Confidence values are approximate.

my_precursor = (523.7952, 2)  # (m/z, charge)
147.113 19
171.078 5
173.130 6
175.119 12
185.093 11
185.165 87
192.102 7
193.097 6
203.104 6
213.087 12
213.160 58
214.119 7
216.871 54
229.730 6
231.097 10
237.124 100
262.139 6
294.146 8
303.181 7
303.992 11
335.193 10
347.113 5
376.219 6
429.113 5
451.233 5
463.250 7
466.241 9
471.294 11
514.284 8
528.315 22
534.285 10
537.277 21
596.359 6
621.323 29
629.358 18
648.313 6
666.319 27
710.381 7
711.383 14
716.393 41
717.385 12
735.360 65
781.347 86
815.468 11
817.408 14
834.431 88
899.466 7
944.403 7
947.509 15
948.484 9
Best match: VLVNSASTQK (confidence 99%)
PTMs: none
Chemical formula: C44H79N13O16
Precursor mass error: -0.9 ppm
Intensity explained: 39%
Bond coverage: 8 of 9
Source protein: CLIP-associating protein 1 (CLASP2, A0AAA9SFG5)
Position in protein: 702-711
Residues whose order the peaks leave open: T8-Q9
Assignments:
834.431: y8+
185.165: a2+
735.360: y7+
213.160: b2+
621.323: y6+
147.113: y1+
947.509: y9+
817.408: y8-NH3+
534.285: y5+
463.250: y4+
376.219: y3+
Another precursor seems to contribute: TYDEAYQR (2+), giving y1+ 175.119, y3+ 466.241, y4+ 537.277, y5+ 666.319, y6+ 781.347

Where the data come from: In terms of species, the sample is from Bos taurus. Recorded for this sample: material: hypothalamic arcuate nucleus. Enzyme used for proteolysis: trypsin. Fragment spectra were generated by HCD and measured on Q Exactive HF.